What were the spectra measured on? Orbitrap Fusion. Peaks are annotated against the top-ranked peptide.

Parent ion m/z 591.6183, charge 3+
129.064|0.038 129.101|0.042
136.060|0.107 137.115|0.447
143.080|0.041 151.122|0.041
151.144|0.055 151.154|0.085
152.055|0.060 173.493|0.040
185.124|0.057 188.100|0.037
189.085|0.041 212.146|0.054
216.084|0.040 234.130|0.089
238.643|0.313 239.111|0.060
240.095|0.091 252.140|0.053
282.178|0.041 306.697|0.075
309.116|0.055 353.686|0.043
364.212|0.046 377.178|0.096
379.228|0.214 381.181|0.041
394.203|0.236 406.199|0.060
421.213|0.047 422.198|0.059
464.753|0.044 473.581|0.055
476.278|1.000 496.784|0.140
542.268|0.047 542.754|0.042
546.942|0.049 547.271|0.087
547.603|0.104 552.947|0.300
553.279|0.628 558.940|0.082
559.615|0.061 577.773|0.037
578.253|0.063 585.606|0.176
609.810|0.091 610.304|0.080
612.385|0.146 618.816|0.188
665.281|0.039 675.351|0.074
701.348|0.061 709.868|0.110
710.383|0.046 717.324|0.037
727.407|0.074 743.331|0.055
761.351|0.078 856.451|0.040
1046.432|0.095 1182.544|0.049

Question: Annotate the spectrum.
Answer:
y1 +R[Label:13C(6)15N(4)]	185.124
y2 +P	282.178
y3 +P	379.228
y4 +P	476.278
y4++	238.643
y5 +K[Label:13C(6)15N(2)]	612.385
y5++	306.697
y6 +D	727.407
y6++	364.212
y7 +E	856.451
y8++ +K[Label:13C(6)15N(2)]	496.784
y10++ +ED	618.816
y11++ +I	675.351
y6-NH3	710.383
y10-H2O++	609.810
y10-NH3++	610.304
y12-H3PO4++	709.868
b2-H2O	239.111
b2-NH3	240.095
precursor-H2O+++	585.606
internal DK[Label:13C(6)15N(2)]	252.140
internal EDK[Label:13C(6)15N(2)]	381.181

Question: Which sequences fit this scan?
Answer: QQS[Phospho]IEDK[Label:13C(6)15N(2)]EDK[Label:13C(6)15N(2)]PPPR[Label:13C(6)15N(4)] - firm, 99%

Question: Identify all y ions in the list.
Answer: y1, y2, y3, y4, y5, y6, y7, y8, y10 and y11.